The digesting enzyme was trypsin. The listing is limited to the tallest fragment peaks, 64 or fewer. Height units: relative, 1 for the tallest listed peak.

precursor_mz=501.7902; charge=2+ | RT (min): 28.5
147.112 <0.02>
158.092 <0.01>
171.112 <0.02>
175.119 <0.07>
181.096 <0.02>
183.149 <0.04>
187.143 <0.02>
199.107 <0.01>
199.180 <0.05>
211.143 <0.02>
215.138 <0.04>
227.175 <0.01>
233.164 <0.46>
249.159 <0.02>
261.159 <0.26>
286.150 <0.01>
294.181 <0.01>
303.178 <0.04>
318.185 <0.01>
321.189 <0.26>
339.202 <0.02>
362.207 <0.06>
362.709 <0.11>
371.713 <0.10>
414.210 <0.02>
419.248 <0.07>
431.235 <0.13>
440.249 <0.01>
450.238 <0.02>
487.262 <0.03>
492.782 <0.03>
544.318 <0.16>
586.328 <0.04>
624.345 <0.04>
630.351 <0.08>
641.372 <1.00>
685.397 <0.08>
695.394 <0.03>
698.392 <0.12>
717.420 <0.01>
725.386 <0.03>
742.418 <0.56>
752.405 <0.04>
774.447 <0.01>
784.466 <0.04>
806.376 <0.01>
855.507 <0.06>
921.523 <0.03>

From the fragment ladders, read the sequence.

Precursor (2+) at m/z 501.7902: neutral mass 1001.566 Da.

y series, C-terminal end first, starting from the mass of water plus a proton (19.018):
y1 175.119: +156.101 = R
y2 303.178: +128.059 = Q
y3 431.235: +128.057 = Q
y4 544.318: +113.083 = L/I
y5 641.372: +97.054 = P
y6 742.418: +101.046 = T
y7 855.507: +113.089 = L/I
Final y -> MH+: 147.07 = F

b ions: N-terminus first, starting mass one proton (1.007):
b2 261.159: +260.152 = a gap that may be F + L/I (this step gives no order)
b3 362.207: +101.048 = T

FLTPLQQR is the matched peptide, and its calculated mass is 1001.566 Da. The ladders do not distinguish L from I.

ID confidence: 99%
Peak labels:
* 158.09 = y1-NH3
* 171.11 = internal-TP-CO
* 175.12 = y1
* 181.10 = internal-TP-H2O
* 183.15 = internal-PL-CO
* 187.14 = internal-LT-CO
* 199.11 = internal-TP
* 211.14 = internal-PL
* 215.14 = internal-LT
* 233.16 = a2
* 261.16 = b2
* 286.15 = y2-NH3
* 303.18 = y2
* 321.19 = y5++
* 339.20 = internal-PLQ
* 362.21 = b3
* 362.71 = y6-H2O++
* 371.71 = y6++
* 414.21 = y3-NH3
* 419.25 = y7-H2O++
* 431.24 = y3
* 440.25 = internal-TPLQ
* 492.78 = precursor-H2O++
* 544.32 = y4
* 624.35 = y5-NH3
* 641.37 = y5
* 725.39 = y6-NH3
* 742.42 = y6
* 855.51 = y7